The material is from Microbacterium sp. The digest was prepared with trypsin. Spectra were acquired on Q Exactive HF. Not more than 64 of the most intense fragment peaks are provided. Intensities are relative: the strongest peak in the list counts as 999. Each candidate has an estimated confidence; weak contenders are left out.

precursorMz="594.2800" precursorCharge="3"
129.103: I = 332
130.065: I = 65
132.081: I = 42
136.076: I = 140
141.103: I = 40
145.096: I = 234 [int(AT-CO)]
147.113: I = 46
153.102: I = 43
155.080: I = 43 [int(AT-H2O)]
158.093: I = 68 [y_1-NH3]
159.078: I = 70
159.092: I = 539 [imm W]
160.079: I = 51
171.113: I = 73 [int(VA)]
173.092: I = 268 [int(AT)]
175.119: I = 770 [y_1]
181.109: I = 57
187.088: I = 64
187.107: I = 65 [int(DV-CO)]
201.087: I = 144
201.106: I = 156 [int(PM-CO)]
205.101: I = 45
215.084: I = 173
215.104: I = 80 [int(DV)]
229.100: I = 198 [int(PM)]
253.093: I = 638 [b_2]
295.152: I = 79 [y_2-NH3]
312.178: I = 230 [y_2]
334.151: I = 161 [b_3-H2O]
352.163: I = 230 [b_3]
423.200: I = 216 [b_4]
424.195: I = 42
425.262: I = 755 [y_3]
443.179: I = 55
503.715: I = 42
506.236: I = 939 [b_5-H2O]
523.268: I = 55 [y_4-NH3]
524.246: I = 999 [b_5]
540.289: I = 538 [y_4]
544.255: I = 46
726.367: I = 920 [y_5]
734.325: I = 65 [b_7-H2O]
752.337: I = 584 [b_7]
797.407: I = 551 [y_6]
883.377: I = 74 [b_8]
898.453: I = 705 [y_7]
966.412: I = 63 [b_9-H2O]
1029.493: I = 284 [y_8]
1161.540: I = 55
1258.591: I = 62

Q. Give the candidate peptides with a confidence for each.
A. HDVATPMMTAWDLHR
Conf.: 0.99

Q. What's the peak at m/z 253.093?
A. m/z: 253.093 | Ion: b_2 | Description: the first 2 residues (HD), charge 1+

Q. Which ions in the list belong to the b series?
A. b2, b3, b4, b5, b7 and b8.